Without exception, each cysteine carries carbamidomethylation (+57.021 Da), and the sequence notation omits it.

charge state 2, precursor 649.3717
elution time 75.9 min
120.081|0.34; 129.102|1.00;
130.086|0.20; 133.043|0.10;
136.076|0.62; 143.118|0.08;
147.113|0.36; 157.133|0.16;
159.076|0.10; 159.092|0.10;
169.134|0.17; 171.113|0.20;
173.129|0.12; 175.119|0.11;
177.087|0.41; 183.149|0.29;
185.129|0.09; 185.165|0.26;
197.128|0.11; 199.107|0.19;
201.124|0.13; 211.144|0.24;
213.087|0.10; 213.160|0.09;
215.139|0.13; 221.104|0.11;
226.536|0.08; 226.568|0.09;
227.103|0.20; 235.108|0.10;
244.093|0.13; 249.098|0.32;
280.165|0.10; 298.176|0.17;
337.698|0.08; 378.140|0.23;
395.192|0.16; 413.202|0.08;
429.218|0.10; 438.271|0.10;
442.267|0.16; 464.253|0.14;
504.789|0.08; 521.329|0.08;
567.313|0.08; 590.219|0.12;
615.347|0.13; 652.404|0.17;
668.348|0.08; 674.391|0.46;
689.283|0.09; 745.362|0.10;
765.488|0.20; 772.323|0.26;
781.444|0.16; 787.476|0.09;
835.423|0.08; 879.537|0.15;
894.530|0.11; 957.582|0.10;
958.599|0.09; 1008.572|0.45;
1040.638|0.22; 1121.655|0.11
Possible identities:
* KAIEPLLNELTG, 99%
Chemical formula: C58H100N14O19; Theoretical neutral mass: 1296.7289 Da; Explained intensity: 16%; Bond coverage: 6 of 11; Source protein: Chaperonin GroEL (groEL, H9U9J6); Position in protein: 422-433; Taxon: Fervidobacterium pennivorans; Termini: one end was not made by the enzyme; Order not fixed by the main ion series: K1-E4, P5-L6, T11-G12
Ions assigned: [(159.076, "y_2-H2O"), (177.087, "y_2"), (442.267, "b_4"), (504.789, "b_9++"), (652.404, "b_6"), (765.488, "b_7"), (879.537, "b_8"), (1008.572, "b_9"), (1121.655, "b_10")]

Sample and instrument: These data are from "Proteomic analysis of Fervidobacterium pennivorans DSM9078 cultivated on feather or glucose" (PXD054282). Material from Fervidobacterium pennivorans DSM 9078 was analysed. The sample: strain: DSM 9078; genome: CP003260. Proteins were cut into peptides with trypsin. Instrument = Orbitrap Exploris 480.